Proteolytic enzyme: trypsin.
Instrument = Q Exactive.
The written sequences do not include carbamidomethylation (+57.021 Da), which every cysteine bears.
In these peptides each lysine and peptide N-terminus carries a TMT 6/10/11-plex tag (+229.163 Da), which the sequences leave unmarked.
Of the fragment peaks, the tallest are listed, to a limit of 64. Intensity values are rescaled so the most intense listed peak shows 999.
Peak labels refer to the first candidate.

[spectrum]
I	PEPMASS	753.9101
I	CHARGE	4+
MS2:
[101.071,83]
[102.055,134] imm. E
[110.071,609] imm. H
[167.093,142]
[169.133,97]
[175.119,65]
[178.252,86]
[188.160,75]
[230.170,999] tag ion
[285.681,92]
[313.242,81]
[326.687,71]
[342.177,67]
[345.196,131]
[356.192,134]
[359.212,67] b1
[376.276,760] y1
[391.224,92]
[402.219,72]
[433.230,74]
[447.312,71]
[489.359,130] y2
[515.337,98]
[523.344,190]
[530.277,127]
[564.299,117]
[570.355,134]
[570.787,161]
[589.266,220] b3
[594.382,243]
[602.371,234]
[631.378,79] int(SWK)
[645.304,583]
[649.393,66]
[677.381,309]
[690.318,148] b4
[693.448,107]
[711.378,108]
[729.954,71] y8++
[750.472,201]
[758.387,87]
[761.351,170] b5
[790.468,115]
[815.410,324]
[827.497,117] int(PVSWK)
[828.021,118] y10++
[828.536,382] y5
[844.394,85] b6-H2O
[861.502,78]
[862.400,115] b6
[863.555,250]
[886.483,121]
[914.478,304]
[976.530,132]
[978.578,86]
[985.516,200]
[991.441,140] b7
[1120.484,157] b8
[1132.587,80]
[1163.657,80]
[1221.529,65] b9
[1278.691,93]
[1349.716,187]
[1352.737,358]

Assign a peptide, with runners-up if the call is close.
EDDTATEETHPVSWKPEIIK
How sure: very strong, 99%
Alternatives: none

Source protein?
Pleiotropic regulator 1 (PLRG1, O43660), residues 491 to 510.